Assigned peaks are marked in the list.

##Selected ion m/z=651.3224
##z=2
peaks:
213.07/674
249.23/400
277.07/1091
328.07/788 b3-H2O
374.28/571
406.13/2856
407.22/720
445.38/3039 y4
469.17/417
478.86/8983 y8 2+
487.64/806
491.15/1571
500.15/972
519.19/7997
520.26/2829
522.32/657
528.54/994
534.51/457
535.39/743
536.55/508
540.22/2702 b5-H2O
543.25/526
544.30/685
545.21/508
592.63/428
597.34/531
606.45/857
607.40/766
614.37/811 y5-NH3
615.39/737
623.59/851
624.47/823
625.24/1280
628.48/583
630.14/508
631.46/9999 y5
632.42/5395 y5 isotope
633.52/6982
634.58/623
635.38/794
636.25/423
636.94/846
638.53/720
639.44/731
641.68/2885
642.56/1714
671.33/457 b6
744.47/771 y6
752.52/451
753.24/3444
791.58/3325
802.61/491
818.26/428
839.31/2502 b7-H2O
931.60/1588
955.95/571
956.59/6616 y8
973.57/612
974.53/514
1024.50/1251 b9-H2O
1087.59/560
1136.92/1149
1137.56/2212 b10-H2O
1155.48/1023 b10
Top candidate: ESEPDIWNAIK
Assignment confidence: near certain, 99%
Lower-ranked matches: none close
Formula: C58H88N14O20
Calculated monoisotopic mass: 1300.6299 Da
Matched intensity: 43%
From protein: Phosphoenolpyruvate carboxykinase (ATP) (pckA, Q8A414)
Organism: Bacteroides thetaiotaomicron

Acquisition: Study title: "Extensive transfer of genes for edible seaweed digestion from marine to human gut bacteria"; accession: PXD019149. The biological source of the sample is Bacteroides thetaiotaomicron. The sample: strain: 3731. The digest was prepared with trypsin. The measurements were made on LTQ Orbitrap Classic. Fragments were measured at unit resolution, so match them within 0.5 m/z.